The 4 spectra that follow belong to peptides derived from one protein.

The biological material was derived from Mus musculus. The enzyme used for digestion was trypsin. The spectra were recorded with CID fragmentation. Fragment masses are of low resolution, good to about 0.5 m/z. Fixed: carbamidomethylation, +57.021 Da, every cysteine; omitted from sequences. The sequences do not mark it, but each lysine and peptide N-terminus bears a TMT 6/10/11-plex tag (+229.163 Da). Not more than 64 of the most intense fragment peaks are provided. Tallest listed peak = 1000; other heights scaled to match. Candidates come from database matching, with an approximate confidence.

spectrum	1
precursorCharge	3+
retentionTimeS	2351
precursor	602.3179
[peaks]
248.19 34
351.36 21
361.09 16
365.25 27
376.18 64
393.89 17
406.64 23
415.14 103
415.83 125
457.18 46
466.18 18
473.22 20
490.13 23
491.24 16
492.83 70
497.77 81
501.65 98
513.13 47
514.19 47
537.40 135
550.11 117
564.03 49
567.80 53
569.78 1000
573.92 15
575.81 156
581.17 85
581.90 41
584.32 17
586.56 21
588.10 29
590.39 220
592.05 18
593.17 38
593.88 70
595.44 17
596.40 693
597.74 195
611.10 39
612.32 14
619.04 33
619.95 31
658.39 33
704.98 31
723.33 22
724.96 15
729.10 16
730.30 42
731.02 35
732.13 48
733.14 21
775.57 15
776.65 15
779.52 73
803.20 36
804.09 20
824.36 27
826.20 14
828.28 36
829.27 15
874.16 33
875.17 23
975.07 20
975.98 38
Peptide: QFSHTTAALEEVSR, secure
Assigned peaks:
- parent-H2O(3+), 596.40
- b8(2+), 537.40
- b5(2+), 415.83
- b7(2+), 501.65
- b9(2+), 593.88
- b10(2+), 658.39
- y4, 490.13
- y4-NH3, 473.22

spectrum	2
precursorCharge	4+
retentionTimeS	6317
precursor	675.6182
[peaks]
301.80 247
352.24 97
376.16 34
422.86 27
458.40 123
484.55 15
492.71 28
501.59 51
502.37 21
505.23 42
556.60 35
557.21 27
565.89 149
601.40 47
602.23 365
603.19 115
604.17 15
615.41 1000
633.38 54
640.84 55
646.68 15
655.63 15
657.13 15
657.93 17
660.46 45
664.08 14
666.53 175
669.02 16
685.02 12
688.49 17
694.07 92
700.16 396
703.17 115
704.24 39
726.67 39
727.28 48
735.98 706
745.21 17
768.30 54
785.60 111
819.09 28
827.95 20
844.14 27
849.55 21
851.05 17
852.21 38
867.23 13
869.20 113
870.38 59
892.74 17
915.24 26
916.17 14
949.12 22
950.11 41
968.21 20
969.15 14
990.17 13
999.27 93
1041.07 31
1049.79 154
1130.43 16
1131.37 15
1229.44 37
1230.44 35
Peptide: SLEGEVASQVPNTLNEVTPEK, secure
Assigned peaks:
- b10(2+), 615.41
- y11(2+), 735.98
- y3, 602.23
- y3(2+), 301.80
- b18(2+), 1049.79
- b9(2+), 565.89
- b7(2+), 458.40
- y3 iso1, 603.19
- y4, 703.17
- y12(2+), 785.60
- y4(2+), 352.24
- b17(2+), 999.27
- y2, 505.23
- y4 iso1, 704.24
- b10, 1229.44
- b10 iso1, 1230.44
- y1, 376.16
- b7, 915.24
- y13(2+), 849.55
- b14(2+), 827.95
- b7 iso1, 916.17

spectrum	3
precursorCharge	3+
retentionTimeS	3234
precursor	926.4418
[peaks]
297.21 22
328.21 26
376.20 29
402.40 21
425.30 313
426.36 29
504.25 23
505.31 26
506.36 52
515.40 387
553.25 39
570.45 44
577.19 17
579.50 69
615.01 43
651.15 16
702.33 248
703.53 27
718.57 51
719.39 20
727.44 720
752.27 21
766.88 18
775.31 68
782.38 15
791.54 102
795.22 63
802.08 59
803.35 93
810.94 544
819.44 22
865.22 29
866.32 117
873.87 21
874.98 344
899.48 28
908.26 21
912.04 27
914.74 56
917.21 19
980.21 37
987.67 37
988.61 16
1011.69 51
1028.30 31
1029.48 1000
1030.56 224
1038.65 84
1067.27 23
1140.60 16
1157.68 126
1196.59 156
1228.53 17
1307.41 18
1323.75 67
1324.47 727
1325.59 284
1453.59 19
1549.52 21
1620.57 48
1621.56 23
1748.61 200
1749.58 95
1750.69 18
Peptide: SEMCENSEQPQAQPETPTQK, secure
Assigned peaks:
- y7, 1029.48
- b9, 1324.47
- y11(2+), 727.44
- b12(2+), 810.94
- y7(2+), 515.40
- b13(2+), 874.98
- b9 iso1, 1325.59
- y4, 702.33
- y7 iso1, 1030.56
- b13, 1748.61
- b8, 1196.59
- y8 or y18-H2O(2+), 1157.68
- b5, 866.32
- y12(2+), 791.54
- b13 iso1, 1749.58
- y5, 803.35
- b16(2+), 1038.65
- y8(2+), 579.50
- b11(2+), 775.31
- b12, 1620.57
- y9(2+), 615.01
- b6, 980.21
- y1, 376.20
- y14(2+), 899.48
- b7, 1067.27
- b12 iso1, 1621.56
- y2, 504.25
- b11, 1549.52
- y5(2+), 402.40
- b3, 577.19
- y9, 1228.53

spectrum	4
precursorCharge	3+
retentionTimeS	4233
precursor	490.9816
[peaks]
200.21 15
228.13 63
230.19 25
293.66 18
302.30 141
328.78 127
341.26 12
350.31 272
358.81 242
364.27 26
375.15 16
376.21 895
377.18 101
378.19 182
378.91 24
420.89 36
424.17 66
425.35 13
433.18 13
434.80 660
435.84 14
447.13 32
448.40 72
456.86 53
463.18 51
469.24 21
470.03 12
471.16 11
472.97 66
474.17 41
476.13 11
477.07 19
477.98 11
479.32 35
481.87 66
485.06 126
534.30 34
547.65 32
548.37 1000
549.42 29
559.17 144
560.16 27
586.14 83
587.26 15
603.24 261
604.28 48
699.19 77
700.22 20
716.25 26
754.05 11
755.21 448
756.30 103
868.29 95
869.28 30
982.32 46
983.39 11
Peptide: SEIPVINLK, secure
Assigned peaks:
- b8(2+), 548.37
- y1, 376.21
- b6(2+), 434.80
- b5, 755.21
- y4-NH3(2+), 350.31
- y3, 603.24
- y4(2+), 358.81
- b5(2+), 378.19
- b3, 559.17
- y3(2+), 302.30
- b4(2+), 328.78
- parent-H2O(3+), 485.06
- b5 iso1, 756.30
- y1 iso1, 377.18
- b6, 868.29
- y3-NH3, 586.14
- y6(2+), 456.86
- y3 iso1, 604.28
- b7, 982.32
- b6 iso1, 869.28
- b3 iso1, 560.16
- y4, 716.25
- y3-NH3 iso1, 587.26
- b7 iso1, 983.39

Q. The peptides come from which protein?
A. Reticulon-3 (Rtn3, Q9ES97).

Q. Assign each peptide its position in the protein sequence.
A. QFSHTTAALEEVSR (301-314), SEIPVINLK (358-366), SEMCENSEQPQAQPETPTQK (509-528), SLEGEVASQVPNTLNEVTPEK (529-549).

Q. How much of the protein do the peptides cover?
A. 64 of its 964 residues (7%).